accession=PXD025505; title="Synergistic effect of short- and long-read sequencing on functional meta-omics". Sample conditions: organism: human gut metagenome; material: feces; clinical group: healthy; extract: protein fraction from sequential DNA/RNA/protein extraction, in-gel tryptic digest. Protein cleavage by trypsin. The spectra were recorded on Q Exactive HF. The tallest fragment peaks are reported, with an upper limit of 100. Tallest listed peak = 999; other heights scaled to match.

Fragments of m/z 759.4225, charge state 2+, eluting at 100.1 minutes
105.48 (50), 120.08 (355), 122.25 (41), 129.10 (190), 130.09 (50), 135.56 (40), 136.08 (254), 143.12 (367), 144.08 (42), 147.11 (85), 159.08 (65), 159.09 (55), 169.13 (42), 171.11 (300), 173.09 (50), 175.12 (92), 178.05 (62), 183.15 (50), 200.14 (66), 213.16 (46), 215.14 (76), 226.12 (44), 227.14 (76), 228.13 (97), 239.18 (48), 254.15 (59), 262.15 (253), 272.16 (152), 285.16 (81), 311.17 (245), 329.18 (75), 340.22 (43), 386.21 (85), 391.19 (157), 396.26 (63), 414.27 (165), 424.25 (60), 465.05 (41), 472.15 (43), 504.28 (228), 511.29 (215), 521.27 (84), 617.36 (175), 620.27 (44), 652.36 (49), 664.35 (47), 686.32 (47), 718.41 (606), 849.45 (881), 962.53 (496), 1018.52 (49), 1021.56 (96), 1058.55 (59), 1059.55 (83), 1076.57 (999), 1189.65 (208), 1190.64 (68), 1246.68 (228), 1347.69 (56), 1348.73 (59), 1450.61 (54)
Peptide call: GLTGLNLMTILESR
Conf.: 0.99
Calculated monoisotopic mass: 1516.8283 Da
Matched intensity: 69%
Precursor neutral mass: 1516.830 Da
Order taken from the database: G1-L2
Marked peaks: a2 143.12, int TG 159.08, b2 171.11, y1 175.12, int LN-CO 200.14, int LT 215.14, int LN 228.13, b3-H2O 254.15, y2 262.15, b3 272.16, int GLN 285.16, b4-H2O 311.17, b4 329.18, int TGLN 386.21, y3 391.19, b5-H2O 424.25, y4 504.28, y5 617.36, b7-NH3 652.36, y6 718.41, y7 849.45, y8 962.53, y9-NH3 1059.55, y9 1076.57, y10 1189.65, y11 1246.68